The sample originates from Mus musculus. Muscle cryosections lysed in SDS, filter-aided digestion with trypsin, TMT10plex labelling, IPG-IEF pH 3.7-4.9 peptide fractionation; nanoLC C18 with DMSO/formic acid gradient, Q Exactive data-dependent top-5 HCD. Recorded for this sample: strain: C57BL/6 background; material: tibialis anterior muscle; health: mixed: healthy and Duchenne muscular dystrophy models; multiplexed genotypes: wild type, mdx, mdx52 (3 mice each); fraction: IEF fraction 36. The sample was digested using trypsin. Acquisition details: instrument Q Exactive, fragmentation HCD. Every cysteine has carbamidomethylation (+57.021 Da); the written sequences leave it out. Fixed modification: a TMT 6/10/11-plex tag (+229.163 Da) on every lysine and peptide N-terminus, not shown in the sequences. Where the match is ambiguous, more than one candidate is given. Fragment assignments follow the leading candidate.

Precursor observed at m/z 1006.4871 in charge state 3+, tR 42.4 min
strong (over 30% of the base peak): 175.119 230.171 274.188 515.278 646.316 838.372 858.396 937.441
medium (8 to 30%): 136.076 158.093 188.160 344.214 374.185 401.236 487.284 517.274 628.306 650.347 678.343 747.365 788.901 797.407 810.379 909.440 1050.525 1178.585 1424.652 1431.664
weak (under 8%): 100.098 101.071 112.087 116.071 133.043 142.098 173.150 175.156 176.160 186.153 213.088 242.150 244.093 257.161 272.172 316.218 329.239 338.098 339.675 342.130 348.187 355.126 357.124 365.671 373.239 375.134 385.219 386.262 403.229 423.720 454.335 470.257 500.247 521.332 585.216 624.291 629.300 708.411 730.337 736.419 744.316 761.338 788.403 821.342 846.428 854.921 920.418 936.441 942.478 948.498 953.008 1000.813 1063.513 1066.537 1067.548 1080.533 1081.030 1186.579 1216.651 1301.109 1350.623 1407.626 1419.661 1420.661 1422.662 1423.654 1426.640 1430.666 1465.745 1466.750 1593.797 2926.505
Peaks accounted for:
175.119	y1+ +R
274.188	y2+ +V
403.229	y3+ +E
517.274	y4+ +N
646.316	y5+ +E
761.338	y6+ +D
858.396	y7+ +P
1465.745	y10+ +SYK
1593.797	y11+ +Q
797.407	y11++
854.921	y12++ +D
344.214	b1+ +N
401.236	b2+ +G
515.278	b3+ +N
678.343	b4+ +Y
838.372	b5+ +C
937.441	b6+ +V
1050.525	b7+ +L
1178.585	b8+ +Q
1424.652	b10+ +MD
1080.533	b14++
1186.579	b16++ +PD
158.093	y1-NH3+
257.161	y2-NH3+
385.219	y3-H2O+
500.247	y4-NH3+
628.306	y5-H2O+
744.316	y6-NH3+
788.403	y11-H2O++
788.901	y11-NH3++
821.342	b5-NH3+
920.418	b6-NH3+
1407.626	b10-NH3+
316.218	a1+
373.239	a2+
487.284	a3+
650.347	a4+
810.379	a5+
909.440	a6+
1000.813	precursor-NH3+++
213.088	int(PD)
242.150	int(LQ)
244.093	int(DQ)
342.130	int(PDE)
375.134	int(QMD)
521.332	int(YK)
585.216	int(PDENE)
736.419	int(QSYK)
101.071	imm(Q)
112.087	imm(R-NH3)
133.043	imm(C(cam))
136.076	imm(Y)
230.171	intact tag
1466.750	y10+ iso1
Best hit: NGNYCVLQMDQSYKPDENEVR (confidence 0.99)
Error: -1.0 ppm
Matched intensity: 80%
Source protein: Bifunctional purine biosynthesis protein ATIC (Atic, Q9CWJ9)
Order not fixed by the main ion series: S12-K14